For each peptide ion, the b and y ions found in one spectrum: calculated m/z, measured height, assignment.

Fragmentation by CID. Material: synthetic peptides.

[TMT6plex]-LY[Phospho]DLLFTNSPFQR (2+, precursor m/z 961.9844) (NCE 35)
303.1775	2 = y2
343.2543	10 = b1
374.6905	3 = y6^2
450.2459	1 = y3
547.2987	29 = y4
555.2905	1 = y9^2
586.2839	16 = b2
611.8326	1 = y10^2
634.3307	20 = y5
669.3461	1 = y11^2
701.3109	100 = b3
748.3737	21 = y6
790.8609	5 = y12^2
814.3950	38 = b4
849.4213	55 = y7
927.4790	62 = b5
996.4897	51 = y8
1074.5474	35 = b6
1109.5739	22 = y9
1175.5951	3 = b7
1222.6578	82 = y10
1289.6381	13 = b8
1337.6848	10 = y11
1376.6700	10 = b9
1580.7145	7 = y12
1620.7913	4 = b11
1748.8499	8 = b12

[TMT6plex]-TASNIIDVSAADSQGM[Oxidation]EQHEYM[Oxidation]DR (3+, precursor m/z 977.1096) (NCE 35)
402.2550	11 = b2
433.6767	6 = y6^2
437.1813	6 = y3
489.2870	6 = b3
600.2446	33 = y4
603.3300	22 = b4
635.7450	6 = y9^2
664.2557	17 = y10^2
716.4140	33 = b5
729.2872	39 = y5
771.8010	72 = y12^2
829.4981	50 = b6
866.3461	33 = y6
900.3516	17 = y15^2
944.5250	100 = b7
993.4019	11 = y17^2
994.4047	17 = y7
1043.5934	39 = b8
1050.9153	6 = y18^2
1101.0208	17 = b19^2
1107.4573	11 = y19^2
1123.4473	6 = y8
1130.6255	17 = b9
1163.9994	6 = y20^2
1165.5420	39 = b20^2
1201.6626	11 = b10
1247.0737	17 = b21^2
1264.5369	11 = y22^2
1272.6997	11 = b11
1320.5914	6 = b22^2
1327.5042	11 = y10
1378.1049	44 = b23^2
1387.7267	72 = b12
1602.8173	17 = b14
1799.6959	11 = y15

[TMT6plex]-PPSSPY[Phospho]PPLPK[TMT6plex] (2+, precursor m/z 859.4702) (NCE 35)
327.2230	1 = b1
376.2757	100 = y1
424.2757	2 = b2
473.3285	13 = y2
511.3078	2 = b3
512.2775	2 = y6^2
560.8039	13 = y7^2
586.4125	14 = y3
598.3398	7 = b4
604.3199	6 = y8^2
647.8359	6 = y9^2
683.4653	9 = y4
695.3926	14 = b5
696.3623	7 = y10^2
780.5181	30 = y5
938.4222	7 = b6
1023.5477	2 = y6
1035.4750	40 = b7
1120.6005	2 = y7
1132.5277	11 = b8
1207.6326	1 = y8
1245.6118	10 = b9
1294.6646	2 = y9
1342.6646	39 = b10
1391.7173	7 = y10

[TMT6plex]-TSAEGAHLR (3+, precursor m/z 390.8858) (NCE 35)
175.1190	17 = y1
213.1346	33 = y3^2
248.6532	100 = y4^2
277.1639	62 = y5^2
288.2030	27 = y2
331.2179	2 = b1
341.6852	6 = y6^2
377.2037	15 = y7^2
418.2499	17 = b2
420.7198	2 = y8^2
425.2619	43 = y3
442.2272	11 = b7^2
489.2870	22 = b3
496.2990	13 = y4
498.7692	7 = b8^2
553.3205	56 = y5
618.3297	23 = b4
675.3511	5 = b5
682.3631	7 = y6
746.3882	7 = b6
753.4002	2 = y7

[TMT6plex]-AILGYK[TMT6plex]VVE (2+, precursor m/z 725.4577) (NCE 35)
301.2073	20 = b1
414.2914	27 = b2
527.3754	20 = b3
552.8627	37 = b6^2
584.3969	10 = b4
602.3969	48 = b7^2
651.9311	100 = b8^2
703.4551	11 = y4
747.4603	6 = b5
866.5185	7 = y5
923.5400	31 = y6
1036.6240	24 = y7
1149.7081	12 = y8

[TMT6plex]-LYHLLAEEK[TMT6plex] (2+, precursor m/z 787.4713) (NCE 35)
343.2543	50 = b1
353.2027	1 = y4^2
376.2757	36 = y1
409.7447	2 = y5^2
435.2760	1 = b5^2
505.3183	34 = y2
506.3176	56 = b2
535.3158	5 = b7^2
616.3478	18 = y8^2
634.3609	43 = y3
643.3765	82 = b3
705.3980	93 = y4
756.4606	88 = b4
818.4821	100 = y5
869.5446	62 = b5
931.5662	72 = y6
940.5817	32 = b6
1068.6251	81 = y7
1069.6244	54 = b7
1198.6670	23 = b8
1231.6884	43 = y8

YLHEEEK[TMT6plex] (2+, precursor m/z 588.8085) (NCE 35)
376.2757	9 = y1
414.2136	10 = b3
450.7349	100 = y5^2
505.3183	11 = y2
507.2769	3 = y6^2
543.2562	10 = b4
634.3609	19 = y3
672.2988	6 = b5
763.4035	22 = y4
801.3414	4 = b6
900.4624	3 = y5